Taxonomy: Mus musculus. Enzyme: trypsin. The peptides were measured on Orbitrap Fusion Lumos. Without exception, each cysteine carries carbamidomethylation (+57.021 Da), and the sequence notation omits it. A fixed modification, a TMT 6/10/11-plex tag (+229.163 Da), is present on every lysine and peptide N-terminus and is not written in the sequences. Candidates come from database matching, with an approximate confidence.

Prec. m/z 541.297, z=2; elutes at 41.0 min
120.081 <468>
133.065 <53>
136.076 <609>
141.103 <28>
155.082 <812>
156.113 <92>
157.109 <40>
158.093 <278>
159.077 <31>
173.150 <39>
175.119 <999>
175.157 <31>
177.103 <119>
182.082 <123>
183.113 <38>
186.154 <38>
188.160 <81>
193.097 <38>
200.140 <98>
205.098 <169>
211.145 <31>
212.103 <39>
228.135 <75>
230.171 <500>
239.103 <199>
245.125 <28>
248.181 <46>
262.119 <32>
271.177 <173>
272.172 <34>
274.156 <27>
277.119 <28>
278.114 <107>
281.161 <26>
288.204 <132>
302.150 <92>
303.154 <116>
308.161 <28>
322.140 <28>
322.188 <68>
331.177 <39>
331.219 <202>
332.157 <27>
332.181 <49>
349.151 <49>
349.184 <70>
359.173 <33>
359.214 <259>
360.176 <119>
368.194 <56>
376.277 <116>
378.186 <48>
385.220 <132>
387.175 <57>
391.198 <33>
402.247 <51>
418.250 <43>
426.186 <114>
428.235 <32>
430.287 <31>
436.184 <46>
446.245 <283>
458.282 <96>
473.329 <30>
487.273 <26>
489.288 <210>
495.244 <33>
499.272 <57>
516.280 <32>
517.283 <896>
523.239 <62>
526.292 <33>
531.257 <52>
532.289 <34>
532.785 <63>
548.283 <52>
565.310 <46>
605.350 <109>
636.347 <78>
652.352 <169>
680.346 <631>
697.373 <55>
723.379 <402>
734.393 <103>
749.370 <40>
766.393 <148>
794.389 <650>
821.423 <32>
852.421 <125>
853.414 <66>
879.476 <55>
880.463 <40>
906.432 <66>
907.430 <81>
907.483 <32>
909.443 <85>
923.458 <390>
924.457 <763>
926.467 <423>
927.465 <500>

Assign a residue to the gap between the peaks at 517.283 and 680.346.
The two peaks differ by 163.063; this matches tyrosine (Y), residue mass 163.063.

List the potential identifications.
ESAYNLR, high, 99%

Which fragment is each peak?
immonium Y	136.076
y1-H2O	157.109
y1-NH3	158.093
internal-SA	159.077
y1	175.119
internal-NL-CO	200.140
internal-NL	228.135
tag ion	230.171
y2-NH3	271.177
internal-YN	278.114
y2	288.204
internal-SAY	322.140
a1	331.219
internal-AYN	349.151
b1	359.214
y3-NH3	385.220
internal-YNL	391.198
y3	402.247
a2	418.250
b2-H2O	428.235
internal-SAYN	436.184
b2	446.245
a3	489.288
b3-H2O	499.272
b3	517.283
p-H2O²⁺	532.289
p-NH3²⁺	532.785
y4-NH3	548.283
y4	565.310
y5	636.347
a4	652.352
b4	680.346
y6	723.379
a5	766.393
b5	794.389

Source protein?
Torsin-1A-interacting protein 1 (Tor1aip1, Q921T2), residues 101 to 107.

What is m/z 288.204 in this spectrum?
Identity of m/z 288.204: y2 - the last 2 residues (LR), charge 1+.

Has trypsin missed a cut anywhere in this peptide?
Missed sites: 0.